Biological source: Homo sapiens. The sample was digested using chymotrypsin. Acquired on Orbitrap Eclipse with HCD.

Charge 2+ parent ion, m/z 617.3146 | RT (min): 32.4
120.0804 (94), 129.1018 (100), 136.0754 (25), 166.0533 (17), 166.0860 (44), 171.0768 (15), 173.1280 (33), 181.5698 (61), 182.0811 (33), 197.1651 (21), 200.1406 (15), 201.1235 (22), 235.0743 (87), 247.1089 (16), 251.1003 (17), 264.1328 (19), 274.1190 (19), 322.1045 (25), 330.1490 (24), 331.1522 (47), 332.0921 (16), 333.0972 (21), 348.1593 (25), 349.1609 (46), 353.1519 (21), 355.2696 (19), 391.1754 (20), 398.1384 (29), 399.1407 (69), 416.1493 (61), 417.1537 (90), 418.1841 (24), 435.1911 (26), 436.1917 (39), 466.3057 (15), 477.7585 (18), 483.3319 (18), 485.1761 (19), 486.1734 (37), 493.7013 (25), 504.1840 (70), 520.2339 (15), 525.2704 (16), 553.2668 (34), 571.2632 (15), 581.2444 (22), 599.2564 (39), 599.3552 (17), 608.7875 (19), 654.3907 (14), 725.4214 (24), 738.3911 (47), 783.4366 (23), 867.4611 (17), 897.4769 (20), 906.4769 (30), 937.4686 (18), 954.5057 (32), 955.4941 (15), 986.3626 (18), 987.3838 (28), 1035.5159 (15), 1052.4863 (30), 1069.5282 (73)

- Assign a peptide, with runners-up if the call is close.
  {"KILQGNENGNF": "99%"}

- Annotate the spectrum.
  166.0860: y1, 355.2696: b3, 483.3319: b4, 654.3907: b6, 783.4366: b7, 897.4769: b8, 954.5057: b9, 477.7585: b9^2, 466.3057: b4-NH3, 937.4686: b9-NH3, 120.0804: imm F

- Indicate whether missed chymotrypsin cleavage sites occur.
  The peptide has 1, after L3.

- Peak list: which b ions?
  b3, b4, b6, b7, b8 and b9.

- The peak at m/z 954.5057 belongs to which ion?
  The ion b9 accounts for m/z 954.5057: the first 9 residues (KILQGNENG), charge 1+.